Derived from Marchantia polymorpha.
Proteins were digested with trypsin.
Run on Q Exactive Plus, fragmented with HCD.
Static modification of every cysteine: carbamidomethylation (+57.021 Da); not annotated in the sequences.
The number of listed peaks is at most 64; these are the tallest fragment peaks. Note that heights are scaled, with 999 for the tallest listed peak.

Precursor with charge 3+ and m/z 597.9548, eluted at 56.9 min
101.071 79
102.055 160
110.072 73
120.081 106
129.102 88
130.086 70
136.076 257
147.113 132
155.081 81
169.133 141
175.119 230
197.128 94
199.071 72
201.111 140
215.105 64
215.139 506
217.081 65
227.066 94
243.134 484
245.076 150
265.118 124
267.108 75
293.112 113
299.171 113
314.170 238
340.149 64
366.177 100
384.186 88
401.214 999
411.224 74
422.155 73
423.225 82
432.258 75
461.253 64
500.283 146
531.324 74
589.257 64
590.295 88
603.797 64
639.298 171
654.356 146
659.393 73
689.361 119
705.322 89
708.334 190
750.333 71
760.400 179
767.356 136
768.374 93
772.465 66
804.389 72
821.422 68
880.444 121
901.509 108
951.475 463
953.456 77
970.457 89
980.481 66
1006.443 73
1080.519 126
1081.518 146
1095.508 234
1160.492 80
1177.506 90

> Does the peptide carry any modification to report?
Negative.

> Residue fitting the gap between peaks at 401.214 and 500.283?
They sit 99.069 apart, and that matches valine (V) (residue mass 99.068).

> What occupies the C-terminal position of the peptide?
Residue: arginine (R).

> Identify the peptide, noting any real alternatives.
EDLVEHVSDNGPVPER
Confidence in the match: 0.99

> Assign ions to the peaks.
- 401.214: y3
- 175.119: y1
- 102.055: a1
- 245.076: b2
- 654.356: y6
- 500.283: y4
- 201.111: y3^2
- 299.171: y5^2
- 366.177: VEH internal
- 227.066: b2-18
- 1177.506: b11-18
- 970.457: y9
- 705.322: b6-18
- 384.186: y3-17
- 110.072: H immonium
- 1006.443: b9-18
- 804.389: b7-18
- 217.081: a2
- 589.257: b11-18^2
- 340.149: b3-18
- 603.797: y11^2
Probable second peptide in the scan: IEALQSEFEK/2 at m/z 597.31, with y1 147.113, b2 243.134, b3 314.170, y3 423.225, y5 639.298, y6 767.356, y7 880.444, y8 951.475, y9 1080.519